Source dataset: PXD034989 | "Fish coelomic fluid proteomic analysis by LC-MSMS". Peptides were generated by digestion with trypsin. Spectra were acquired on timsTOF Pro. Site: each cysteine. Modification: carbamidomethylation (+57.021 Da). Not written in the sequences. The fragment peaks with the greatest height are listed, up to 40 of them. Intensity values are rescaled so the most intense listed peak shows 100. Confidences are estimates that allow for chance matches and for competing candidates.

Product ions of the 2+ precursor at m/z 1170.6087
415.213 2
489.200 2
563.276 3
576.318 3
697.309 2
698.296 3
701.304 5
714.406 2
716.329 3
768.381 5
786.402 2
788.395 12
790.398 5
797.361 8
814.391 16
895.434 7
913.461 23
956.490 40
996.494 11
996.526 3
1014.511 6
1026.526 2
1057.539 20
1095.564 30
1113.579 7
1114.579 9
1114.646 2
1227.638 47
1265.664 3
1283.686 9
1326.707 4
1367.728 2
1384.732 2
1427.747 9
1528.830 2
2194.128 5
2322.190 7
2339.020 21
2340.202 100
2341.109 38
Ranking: {"VLDSADNVVTVGITPAPDCIVGK": "90%"}
Monoisotopic mass: 2339.2043 Da | Precursor mass error: -0.6 ppm | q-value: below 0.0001
Matched peaks:
415.213 2 b4
489.200 2 unknown
563.276 3 unknown
576.318 3 y5
697.309 2 b7-H2O
698.296 3 b7-NH3
701.304 5 unknown
714.406 2 unknown
716.329 3 unknown
768.381 5 unknown
786.402 2 a8
788.395 12 y7
790.398 5 unknown
797.361 8 b8-NH3
814.391 16 b8
895.434 7 unknown
913.461 23 b9
956.490 40 y9
996.494 11 b10-H2O
996.526 3 unknown
1014.511 6 b10
1026.526 2 unknown
1057.539 20 y10
1095.564 30 b11-H2O
1113.579 7 b11
1114.579 9 b11 iso1
1114.646 2 unknown
1227.638 47 y12
1265.664 3 b13-H2O
1283.686 9 b13
1326.707 4 y13
1367.728 2 unknown
1384.732 2 b14
1427.747 9 y14
1528.830 2 unknown
2194.128 5 b22
2322.190 7 unknown
2339.020 21 unknown
2340.202 100 prec
2341.109 38 unknown